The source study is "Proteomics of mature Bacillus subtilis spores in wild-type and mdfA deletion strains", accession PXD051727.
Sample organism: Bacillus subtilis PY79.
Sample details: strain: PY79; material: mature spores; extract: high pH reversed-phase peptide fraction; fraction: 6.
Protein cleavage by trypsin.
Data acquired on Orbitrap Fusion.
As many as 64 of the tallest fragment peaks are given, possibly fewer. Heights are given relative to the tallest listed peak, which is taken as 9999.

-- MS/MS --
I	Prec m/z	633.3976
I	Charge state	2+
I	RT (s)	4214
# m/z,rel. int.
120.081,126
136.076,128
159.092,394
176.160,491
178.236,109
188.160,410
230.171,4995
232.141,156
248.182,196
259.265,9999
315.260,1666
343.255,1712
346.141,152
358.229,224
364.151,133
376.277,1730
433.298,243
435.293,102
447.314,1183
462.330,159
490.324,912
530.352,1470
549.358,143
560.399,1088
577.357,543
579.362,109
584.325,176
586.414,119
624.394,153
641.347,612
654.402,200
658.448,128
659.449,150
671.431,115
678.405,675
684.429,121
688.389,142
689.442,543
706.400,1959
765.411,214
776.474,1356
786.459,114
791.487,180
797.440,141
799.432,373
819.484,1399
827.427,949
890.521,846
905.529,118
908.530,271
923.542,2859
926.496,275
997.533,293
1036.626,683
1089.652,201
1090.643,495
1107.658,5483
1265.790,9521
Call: (tmt)-IFSELAK(tmt) (prob. 0.99)
Chemical formula: C54[13C]8H102N10[15N]2O15; Precursor error: +0.8 ppm; Intensity explained: 58%; Backbone bonds with an ion: 6 of 6; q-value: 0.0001; Protein's organism: Bacillus subtilis
Assigned peaks: immonium F = 120.081 | tag ion = 230.171 | a(1) = 315.260 | b(1) = 343.255 | int FSE-H2O = 346.141 | int FSE = 364.151 | y(1) = 376.277 | y(2) = 447.314 | a(2) = 462.330 | b(2) = 490.324 | a(3) = 549.358 | y(3) = 560.399 | b(3) = 577.357 | precursor-H2O(2+) = 624.394 | y(4)-H2O = 671.431 | a(4) = 678.405 | b(4)-H2O = 688.389 | y(4) = 689.442 | b(4) = 706.400 | y(5) = 776.474 | a(5) = 791.487 | b(5) = 819.484 | b(6) = 890.521 | y(6)-H2O = 905.529 | y(6) = 923.542 | precursor = 1265.790